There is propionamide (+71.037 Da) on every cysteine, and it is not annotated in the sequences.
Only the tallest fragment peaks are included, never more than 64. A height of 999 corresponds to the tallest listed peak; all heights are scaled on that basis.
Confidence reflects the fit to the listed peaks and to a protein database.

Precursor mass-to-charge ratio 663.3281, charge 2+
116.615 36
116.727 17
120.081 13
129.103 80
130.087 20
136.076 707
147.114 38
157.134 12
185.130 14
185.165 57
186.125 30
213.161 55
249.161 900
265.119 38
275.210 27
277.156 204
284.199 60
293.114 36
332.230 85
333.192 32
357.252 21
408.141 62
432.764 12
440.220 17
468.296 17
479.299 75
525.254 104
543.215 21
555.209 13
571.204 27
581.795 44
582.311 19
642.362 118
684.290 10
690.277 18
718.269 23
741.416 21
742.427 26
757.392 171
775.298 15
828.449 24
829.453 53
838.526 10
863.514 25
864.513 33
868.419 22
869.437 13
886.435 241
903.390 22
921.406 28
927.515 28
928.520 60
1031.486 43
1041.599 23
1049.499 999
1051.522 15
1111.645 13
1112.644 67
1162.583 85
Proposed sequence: YIYEDYFGKK (confidence 99%)
Formula: C65H88N12O18 | Error: +5.8 ppm | Intensity explained: 83% | Bonds covered: 9 of 9 | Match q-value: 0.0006 | Protein: Homocitrate synthase NifV (SAMN02745219_02409, A0A1M6IT90) | Position in protein: 379-388 | Precursor neutral mass: 1324.642 Da | Peptide ends: one end was not made by the enzyme
Explained peaks:
147.114: y1
275.210: y2
332.230: y3
479.299: y4
642.362: y5
757.392: y6
886.435: y7
1049.499: y8
525.254: y8^2+
1162.583: y9
581.795: y9^2+
277.156: b2
440.220: b3
684.290: b5
129.103: y1-H2O
130.087: y1-NH3
868.419: y7-H2O
1031.486: y8-H2O
249.161: a2
186.125: int(GK)
265.119: int(YE-CO)
293.114: int(YE)
333.192: int(FGK)
408.141: int(YED)
555.209: int(EDYF)
571.204: int(YEDY)
120.081: immonium F
136.076: immonium Y

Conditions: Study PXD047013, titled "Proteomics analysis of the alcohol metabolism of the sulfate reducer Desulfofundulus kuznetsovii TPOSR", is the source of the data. Source organism: Desulfofundulus sp. TPOSR. Recorded for this sample: strain: TPOSR (DSM 110707); genome: GCF_011393055.1; material: cells; treatment: lactate (20 mM) as electron donor; time: mid-exponential phase. Proteins were digested with trypsin. Instrument and fragmentation method: Orbitrap Exploris 480, HCD.